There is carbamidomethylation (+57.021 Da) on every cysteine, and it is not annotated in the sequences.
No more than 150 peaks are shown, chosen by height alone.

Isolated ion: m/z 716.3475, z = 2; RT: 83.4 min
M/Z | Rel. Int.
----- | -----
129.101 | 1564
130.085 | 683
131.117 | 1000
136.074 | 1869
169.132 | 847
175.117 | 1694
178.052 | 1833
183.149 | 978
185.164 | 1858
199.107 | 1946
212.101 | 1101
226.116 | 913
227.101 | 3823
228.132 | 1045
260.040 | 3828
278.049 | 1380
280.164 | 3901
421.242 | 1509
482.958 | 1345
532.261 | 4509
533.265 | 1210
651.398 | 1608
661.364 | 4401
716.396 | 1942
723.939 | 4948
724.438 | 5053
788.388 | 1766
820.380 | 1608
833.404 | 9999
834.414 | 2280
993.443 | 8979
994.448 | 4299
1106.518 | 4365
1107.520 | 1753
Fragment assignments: 175.117 -> y_1 +R, 661.364 -> y_6, 833.404 -> y_8 +GD, 993.443 -> y_9 +C, 1106.518 -> y_10 +L, 227.101 -> b_2 +EP, 421.242 -> b_4-H2O, 199.107 -> a_2, 228.132 -> VQ internal, 834.414 -> y_8 iso1, 994.448 -> y_9 iso1, 1107.520 -> y_10 iso1
Putative peptide: EPVLCGDVQATSR
Match probability: 99%
Error: -1.3 ppm; Matched intensity: 50%; Bonds covered: 6 of 12; From protein: Xin actin-binding repeat-containing protein 1 (XIRP1, Q702N8); Neutral mass: 1430.680 Da

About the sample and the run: The study covers Homo sapiens and Mus musculus. Recorded for this sample: material: iPSC-derived cardiomyocytes; time: day 12 of differentiation; extract: mitochondria-enriched protein extract. The proteins had been digested by trypsin. The experiment used Q Exactive as its mass spectrometer.